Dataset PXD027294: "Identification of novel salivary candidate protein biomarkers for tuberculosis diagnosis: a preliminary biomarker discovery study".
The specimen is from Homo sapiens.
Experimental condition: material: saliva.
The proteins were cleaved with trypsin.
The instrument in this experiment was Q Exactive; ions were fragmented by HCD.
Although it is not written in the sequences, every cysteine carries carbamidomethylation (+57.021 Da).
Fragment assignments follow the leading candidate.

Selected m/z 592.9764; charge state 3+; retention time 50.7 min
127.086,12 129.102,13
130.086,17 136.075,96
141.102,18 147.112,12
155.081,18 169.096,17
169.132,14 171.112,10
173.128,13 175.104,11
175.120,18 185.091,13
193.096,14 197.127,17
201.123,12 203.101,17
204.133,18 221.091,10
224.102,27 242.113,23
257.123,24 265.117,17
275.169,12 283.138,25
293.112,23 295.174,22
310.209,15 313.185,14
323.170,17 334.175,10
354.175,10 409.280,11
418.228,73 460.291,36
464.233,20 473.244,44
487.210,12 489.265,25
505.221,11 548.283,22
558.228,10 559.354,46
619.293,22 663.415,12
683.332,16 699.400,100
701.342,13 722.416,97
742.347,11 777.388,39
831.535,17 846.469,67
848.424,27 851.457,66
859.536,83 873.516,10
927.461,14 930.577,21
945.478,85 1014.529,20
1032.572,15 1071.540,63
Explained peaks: 147.112 (y1), 204.133 (y2), 275.169 (y3), 548.283 (y5), 777.388 (y7), 848.424 (y8), 945.478 (y9), 473.244 (y9^2), 203.101 (b2), 505.221 (b5), 129.102 (y1-18), 130.086 (y1-17), 927.461 (y9-18), 464.233 (y9-18^2), 185.091 (b2-18), 487.210 (b5-18), 701.342 (b7-18), 175.104 (a2), 558.228 (int. PATQC)
Plausible peptides:
1) TTSSQLTLPATQCLAGK [0.99]
PTMs: only the fixed ones | Theoretical neutral mass: 1775.9087 Da | Precursor error: -0.8 ppm | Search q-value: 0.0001 | From protein: Immunoglobulin heavy constant alpha 1 (IGHA1, P01876) | Residues: 65-81 | Protein's organism: Homo sapiens | Specificity: one end was not made by the enzyme | Order taken from the database: S3-Q5, L6-L8, T11-Q12, C13-L14